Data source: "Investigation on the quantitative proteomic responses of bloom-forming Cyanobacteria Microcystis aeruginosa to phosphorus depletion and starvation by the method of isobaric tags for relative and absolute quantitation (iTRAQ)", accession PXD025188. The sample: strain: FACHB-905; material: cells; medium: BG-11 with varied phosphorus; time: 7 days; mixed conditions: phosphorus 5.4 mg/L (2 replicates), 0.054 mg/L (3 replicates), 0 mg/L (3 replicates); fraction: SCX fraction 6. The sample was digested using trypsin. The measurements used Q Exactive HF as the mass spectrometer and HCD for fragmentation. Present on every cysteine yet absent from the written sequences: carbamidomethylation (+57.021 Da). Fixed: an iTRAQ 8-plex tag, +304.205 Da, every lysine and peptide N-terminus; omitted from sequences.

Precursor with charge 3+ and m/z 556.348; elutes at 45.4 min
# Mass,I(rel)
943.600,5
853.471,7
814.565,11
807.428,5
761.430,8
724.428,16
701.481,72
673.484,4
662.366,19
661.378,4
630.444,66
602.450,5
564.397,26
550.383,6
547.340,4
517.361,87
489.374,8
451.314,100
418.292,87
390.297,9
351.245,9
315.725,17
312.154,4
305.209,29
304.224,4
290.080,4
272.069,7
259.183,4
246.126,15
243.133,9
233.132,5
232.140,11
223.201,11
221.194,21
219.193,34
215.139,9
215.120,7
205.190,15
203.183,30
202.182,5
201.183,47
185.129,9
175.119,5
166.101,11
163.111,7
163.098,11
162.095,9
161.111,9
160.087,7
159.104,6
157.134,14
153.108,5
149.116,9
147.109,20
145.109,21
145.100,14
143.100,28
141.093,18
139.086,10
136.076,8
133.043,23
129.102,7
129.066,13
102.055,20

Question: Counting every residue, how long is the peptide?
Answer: Number of residues: 9.

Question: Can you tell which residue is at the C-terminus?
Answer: It is lysine (K).

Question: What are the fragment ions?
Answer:
y1: 451.314
y2: 564.397
y3: 724.428
y4: 853.471
b1: 418.292
b2: 517.361
b3: 630.444
b4: 701.481
b5: 814.565
b6: 943.600
a1: 390.297
a3: 602.450
a4: 673.484
int(LA-CO): 157.134
int(LA): 185.129
int(IE-CO): 215.139
int(IE): 243.133
int(EC-H2O): 272.069
int(EC): 290.080
Imm-E: 102.055
Imm-C(cam): 133.043
cleaved tag: 305.209

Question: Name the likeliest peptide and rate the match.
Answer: LVLAIECLK, probability 99%

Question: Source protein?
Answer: Aldehyde-alcohol dehydrogenase (MAE_49340, B0JW13), residues 793 to 801.

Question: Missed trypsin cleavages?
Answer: None.

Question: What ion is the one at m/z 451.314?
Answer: The peak at m/z 451.314 comes from y1, that is, the last residue (K), charge 1+.